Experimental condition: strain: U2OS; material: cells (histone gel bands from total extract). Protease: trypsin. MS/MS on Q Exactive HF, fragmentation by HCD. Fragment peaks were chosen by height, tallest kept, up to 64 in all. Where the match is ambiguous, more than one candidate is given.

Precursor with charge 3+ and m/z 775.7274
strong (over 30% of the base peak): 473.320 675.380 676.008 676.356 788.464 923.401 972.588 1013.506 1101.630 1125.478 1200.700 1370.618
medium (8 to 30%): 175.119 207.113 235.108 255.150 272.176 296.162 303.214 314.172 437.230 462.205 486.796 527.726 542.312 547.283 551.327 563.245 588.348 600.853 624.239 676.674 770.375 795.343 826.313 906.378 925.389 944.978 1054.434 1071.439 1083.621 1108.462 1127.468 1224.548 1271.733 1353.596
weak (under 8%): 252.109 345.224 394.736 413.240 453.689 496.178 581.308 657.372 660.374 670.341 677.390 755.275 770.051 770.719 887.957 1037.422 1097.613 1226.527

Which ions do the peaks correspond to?
ion	m/z
y6	675.380
y7	788.464
y9	1101.630
y4	473.320
y8	972.588
y17+++	676.008
b7	923.401
b9	1125.478
y10	1200.700
y17++	1013.506
b8	1054.434
a2	272.176
b11	1353.596
b3	437.230
b10	1224.548
y5	588.348
y16++	944.978
y11	1271.733
y8++	486.796
b7++	462.205
int(EK[Propionyl])	314.172
y9-H2O	1083.621
int(EK[Propionyl]-H2O)	296.162
b6	795.343
b9-NH3	1108.462
y2	303.214
b8++	527.726
b9++	563.245
y9-H2O++	542.312
y10++	600.853
b7-NH3	906.378
int(HN)	252.109
y6-H2O	657.372
int(VEK[Propionyl])	413.240
int(HNED)	496.178
prec-NH3+++	770.051
b8-NH3	1037.422
b7-NH3++	453.689
y7++	394.736
y15++	887.957

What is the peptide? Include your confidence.
WLHNEDQMAVEK[Propionyl]LSDGIRK
P(correct): 90%
Could also be: none close